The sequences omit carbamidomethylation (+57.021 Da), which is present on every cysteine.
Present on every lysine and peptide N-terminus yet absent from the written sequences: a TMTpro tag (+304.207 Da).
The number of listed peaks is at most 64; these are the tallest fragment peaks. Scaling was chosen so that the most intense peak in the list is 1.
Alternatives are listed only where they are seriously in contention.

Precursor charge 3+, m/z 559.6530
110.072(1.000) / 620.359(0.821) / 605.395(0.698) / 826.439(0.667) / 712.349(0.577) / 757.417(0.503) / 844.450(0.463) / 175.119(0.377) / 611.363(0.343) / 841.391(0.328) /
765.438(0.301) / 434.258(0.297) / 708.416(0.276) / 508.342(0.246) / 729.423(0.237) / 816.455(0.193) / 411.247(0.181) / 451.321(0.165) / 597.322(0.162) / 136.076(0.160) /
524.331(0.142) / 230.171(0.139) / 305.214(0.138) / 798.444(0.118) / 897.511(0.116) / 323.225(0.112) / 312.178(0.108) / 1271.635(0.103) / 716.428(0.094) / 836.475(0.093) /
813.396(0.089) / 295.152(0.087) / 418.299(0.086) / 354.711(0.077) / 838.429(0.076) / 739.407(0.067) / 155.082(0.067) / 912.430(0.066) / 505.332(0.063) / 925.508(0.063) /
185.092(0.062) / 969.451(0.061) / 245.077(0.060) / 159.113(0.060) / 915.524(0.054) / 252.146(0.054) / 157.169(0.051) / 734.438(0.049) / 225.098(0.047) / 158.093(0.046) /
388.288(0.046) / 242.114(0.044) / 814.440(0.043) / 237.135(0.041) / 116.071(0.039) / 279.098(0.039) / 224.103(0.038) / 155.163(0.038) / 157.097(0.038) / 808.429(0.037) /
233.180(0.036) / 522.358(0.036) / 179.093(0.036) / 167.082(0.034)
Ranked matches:
1. LSDHSVEPGK - firm
Chemical formula: C61[13C]14H123N15[15N]4O23; Intensity explained: 52%; Bonds covered: 9 of 9; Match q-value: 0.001; Source protein: Titin (TTN, Q8WZ42); Precursor neutral mass: 1675.937 Da
Marked peaks:
- 110.072: imm(H)
- 155.082: internal PG
- 225.098: internal HS
- 305.214: whole tag
- 418.299: b_1
- 451.321: y_1
- 505.332: b_2
- 508.342: y_2
- 605.395: y_3
- 620.359: b_3
- 716.428: y_4-H2O
- 729.423: a_4
- 734.438: y_4
- 739.407: b_4-H2O
- 757.417: b_4
- 816.455: a_5
- 826.439: b_5-H2O
- 844.450: b_5
- 925.508: b_6-H2O

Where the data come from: The biological source of the sample is Homo sapiens. Protease for the digest: trypsin. Acquired on Q Exactive HF-X. Peaks come from MaxQuant's processed lists, in which most multiply charged fragments are given as 1+.